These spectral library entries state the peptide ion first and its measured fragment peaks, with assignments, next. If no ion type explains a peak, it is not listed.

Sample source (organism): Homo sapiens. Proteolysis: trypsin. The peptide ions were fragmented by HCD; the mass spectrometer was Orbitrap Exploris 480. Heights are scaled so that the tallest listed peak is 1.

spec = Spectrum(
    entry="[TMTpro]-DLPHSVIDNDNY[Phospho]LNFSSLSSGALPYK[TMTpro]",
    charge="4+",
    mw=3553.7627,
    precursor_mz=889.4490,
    x=np.array([711.436, 884.399, 997.963, 451.320, 120.081, 356.222, 614.383, 762.884, 940.941, 533.326, 1149.525, 591.328, 216.042, 427.738, 420.242, 468.267, 767.437, 824.522, 110.071, 988.958, 854.470, 1066.622, 953.538, 1071.500, 233.129, 1181.649, 216.098, 1106.009, 136.076, 534.316, 303.130, 384.222, 228.134, 533.814, 648.349, 705.864, 1115.012, 753.879, 875.395, 261.123]),
    int=np.array([1.00, 0.40, 0.30, 0.26, 0.25, 0.24, 0.22, 0.18, 0.17, 0.11, 0.10, 0.10, 0.09, 0.09, 0.08, 0.08, 0.07, 0.07, 0.07, 0.07, 0.06, 0.06, 0.06, 0.06, 0.05, 0.05, 0.04, 0.04, 0.04, 0.04, 0.04, 0.04, 0.04, 0.03, 0.03, 0.03, 0.03, 0.03, 0.03, 0.03]),
    ann=["y3+", "b12++", "b14++", "y1+", "imm(F)", "y3++", "y2+", "b11++", "b13++", "b2+", "b17-H2O++", "b8++", "imm(Y(ph))", "b5++", "b1+", "b6-H2O++", "b4+", "y4+", "imm(H)", "b14-H2O++", "b5+", "b7+", "b6+", "b15++", "int PY-CO", "b8+", "int SGA", "b16-H2O++", "imm(Y)", "b7++ M+1", "int SSGA", "b4++", "int LN", "b7++", "b9++", "b10++", "b16++", "b11-H2O++", "b12-H2O++", "int PY"]
)
Match probability: 99%